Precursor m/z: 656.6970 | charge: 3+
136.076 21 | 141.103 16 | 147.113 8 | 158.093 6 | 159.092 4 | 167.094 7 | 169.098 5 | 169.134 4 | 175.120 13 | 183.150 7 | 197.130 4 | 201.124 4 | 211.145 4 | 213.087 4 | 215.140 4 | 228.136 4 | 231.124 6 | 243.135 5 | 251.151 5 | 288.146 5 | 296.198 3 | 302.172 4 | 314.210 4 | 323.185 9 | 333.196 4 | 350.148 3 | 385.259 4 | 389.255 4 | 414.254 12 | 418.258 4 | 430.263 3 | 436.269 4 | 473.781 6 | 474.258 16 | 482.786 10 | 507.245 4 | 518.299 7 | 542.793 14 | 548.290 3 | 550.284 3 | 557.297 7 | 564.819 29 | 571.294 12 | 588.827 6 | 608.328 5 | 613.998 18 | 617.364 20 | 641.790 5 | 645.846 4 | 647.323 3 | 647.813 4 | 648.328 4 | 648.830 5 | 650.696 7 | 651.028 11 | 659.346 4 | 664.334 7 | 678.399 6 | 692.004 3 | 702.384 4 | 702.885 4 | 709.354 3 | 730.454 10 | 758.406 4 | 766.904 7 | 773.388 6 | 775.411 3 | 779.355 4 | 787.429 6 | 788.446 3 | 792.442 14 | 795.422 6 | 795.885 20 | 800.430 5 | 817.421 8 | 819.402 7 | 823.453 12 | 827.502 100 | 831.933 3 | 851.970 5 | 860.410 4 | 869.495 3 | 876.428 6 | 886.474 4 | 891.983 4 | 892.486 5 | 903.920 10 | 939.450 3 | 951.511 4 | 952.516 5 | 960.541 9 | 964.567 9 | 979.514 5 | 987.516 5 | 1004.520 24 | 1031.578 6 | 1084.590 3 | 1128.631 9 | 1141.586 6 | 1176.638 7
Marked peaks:
175.120: y1
389.255: y3
518.299: y4
617.364: y5
730.454: y6
827.502: y7
414.254: y7²⁺
964.567: y8
482.786: y8²⁺
1176.638: y10
588.827: y10²⁺
645.846: y11²⁺
702.384: y12²⁺
766.904: y13²⁺
823.453: y14²⁺
891.983: y15²⁺
323.185: b2
436.269: b3
678.399: b5
792.442: b6
1004.520: b8
1141.586: b9
571.294: b9²⁺
158.093: y1-NH3
473.781: y8-H2O²⁺
758.406: y13-NH3²⁺
418.258: b3-H2O
548.290: b4-NH3
775.411: b6-NH3
831.933: b14-H2O²⁺
650.696: parent-H2O³⁺
651.028: parent-NH3³⁺
183.150: int PI-CO
197.130: int TL-H2O
211.145: int PI
213.087: int PD
215.140: int TL
228.136: int IN
243.135: int LE
251.151: int HL
350.148: int PDH
702.885: y12²⁺ isotope
892.486: y15²⁺ isotope
Plausible peptides:
1. K(+57.02)HLEINPDHPIVETLR, probability 65%
2. (+57.02)-KHLEINPDHPIVETLR, probability 20%
3. another sequence or form, probability 15%
The fragments leave the site open.
Protein match: Heat shock protein HSP 90-beta (HSP90AB1, P08238)

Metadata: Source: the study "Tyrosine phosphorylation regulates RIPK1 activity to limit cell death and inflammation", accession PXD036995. The sample is from Homo sapiens. The study asks how tyrosine phosphorylation of RIPK1 regulates TNF-induced cell death and inflammation. For the proteomics part, Flag-tagged human RIPK1 was overexpressed in HEK293T cells and immunoprecipitated to identify associated proteins, including candidate kinases, by LC-MS/MS of excised gel bands. Experimental condition: strain: HEK293T; material: cells; genotype: overexpression of Flag-tagged human RIPK1; treatment: anti-Flag pull-down of Flag-RIPK1; extract: anti-Flag immunoprecipitate, in-gel tryptic digest. The proteins were cleaved with trypsin. Tandem mass spectra were obtained on Orbitrap Fusion by means of HCD fragmentation.